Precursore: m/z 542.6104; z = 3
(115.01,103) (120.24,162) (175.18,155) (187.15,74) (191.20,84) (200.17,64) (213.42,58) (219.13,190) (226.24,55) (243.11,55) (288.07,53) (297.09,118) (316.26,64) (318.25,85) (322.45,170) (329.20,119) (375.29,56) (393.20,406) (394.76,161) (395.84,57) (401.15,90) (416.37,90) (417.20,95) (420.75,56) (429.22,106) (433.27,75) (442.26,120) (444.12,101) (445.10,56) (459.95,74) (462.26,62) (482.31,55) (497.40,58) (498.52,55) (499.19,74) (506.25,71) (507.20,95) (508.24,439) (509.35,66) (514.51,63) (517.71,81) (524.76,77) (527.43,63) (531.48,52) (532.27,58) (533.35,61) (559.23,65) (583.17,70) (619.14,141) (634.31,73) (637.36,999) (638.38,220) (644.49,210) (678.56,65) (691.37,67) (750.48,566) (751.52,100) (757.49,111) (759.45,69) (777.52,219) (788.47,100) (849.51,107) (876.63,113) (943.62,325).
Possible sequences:
#1 FAVGSVTDVIEDAFR: 0.99
Modifications: none
Elemental formula: C73H112N18O24
Calculated monoisotopic mass: 1624.8097 Da
Precursor error: -0.2 ppm
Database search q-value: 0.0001
Source protein: Beta-ketoacyl-[acyl-carrier-protein] synthase III (fabH, A0A1S1P7V4)
Taxon: Methylorubrum extorquens
Measured neutral mass: 1624.809 Da
Order not shown by the fragments: F1-A2, G4-S5, V6-D8, A13-F14
Interpreted peaks: 175.18 (y1) | 393.20 (y3) | 508.24 (y4) | 637.36 (y5) | 750.48 (y6) | 849.51 (y7) | 219.13 (b2) | 318.25 (b3) | 462.26 (b5) | 777.52 (b8) | 876.63 (b9) | 416.37 (y7-H2O²⁺) | 759.45 (b8-H2O) | 191.20 (a2) | 120.24 (imm F) | 509.35 (y4 M+1) | 638.38 (y5 M+1) | 751.52 (y6 M+1)

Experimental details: Species sampled: Methylorubrum extorquens PA1. The sample: strain: PA1; material: bacterial cells. Digest: trypsin. Setup: Orbitrap Fusion, HCD. Fragments were measured at unit resolution, so match them within 0.5 m/z.